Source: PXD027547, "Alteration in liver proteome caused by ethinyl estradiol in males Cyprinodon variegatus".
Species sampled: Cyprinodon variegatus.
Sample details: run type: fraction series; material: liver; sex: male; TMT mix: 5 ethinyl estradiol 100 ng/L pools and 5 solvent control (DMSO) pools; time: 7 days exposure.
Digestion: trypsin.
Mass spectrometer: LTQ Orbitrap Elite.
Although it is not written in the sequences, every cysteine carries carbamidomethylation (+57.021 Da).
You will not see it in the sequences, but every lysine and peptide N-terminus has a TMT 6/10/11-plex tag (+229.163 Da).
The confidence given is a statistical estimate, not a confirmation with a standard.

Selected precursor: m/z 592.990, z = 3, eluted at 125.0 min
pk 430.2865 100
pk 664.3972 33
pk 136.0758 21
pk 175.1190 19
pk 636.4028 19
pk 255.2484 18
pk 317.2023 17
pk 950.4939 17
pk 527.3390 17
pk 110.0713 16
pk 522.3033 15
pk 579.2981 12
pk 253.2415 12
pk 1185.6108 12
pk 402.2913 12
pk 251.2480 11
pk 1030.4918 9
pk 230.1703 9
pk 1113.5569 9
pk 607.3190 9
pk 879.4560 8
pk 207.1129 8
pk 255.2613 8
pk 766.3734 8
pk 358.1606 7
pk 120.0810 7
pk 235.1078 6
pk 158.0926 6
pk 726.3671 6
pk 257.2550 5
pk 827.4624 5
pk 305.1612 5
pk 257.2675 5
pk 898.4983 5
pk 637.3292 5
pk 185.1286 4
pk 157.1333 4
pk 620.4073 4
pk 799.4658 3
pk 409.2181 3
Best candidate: SLPHYALEDISFR
How sure: high, 99%
Modifications: only the fixed ones | Molecular formula: C79[13C]4H126N19[15N]O23 | Bond coverage: 11 of 12 | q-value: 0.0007 | Measured neutral mass: 1775.948 Da | Peptide ends: one end was not made by the enzyme
Ion assignments: 110.0713 [imm(H)], 120.0810 [imm(F)], 136.0758 [imm(Y)], 157.1333 [int. AL-28], 158.0926 [y1-17], 175.1190 [y1], 185.1286 [int. AL], 207.1129 [int. YA-28], 230.1703 [tag ion], 235.1078 [int. YA], 305.1612 [y2-17], 317.2023 [b1], 358.1606 [int. LED], 402.2913 [a2], 409.2181 [y3], 430.2865 [b2], 522.3033 [y4], 527.3390 [b3], 636.4028 [a4], 637.3292 [y5], 664.3972 [b4], 766.3734 [y6], 799.4658 [a5], 827.4624 [b5], 879.4560 [y7], 898.4983 [b6], 950.4939 [y8], 1113.5569 [y9]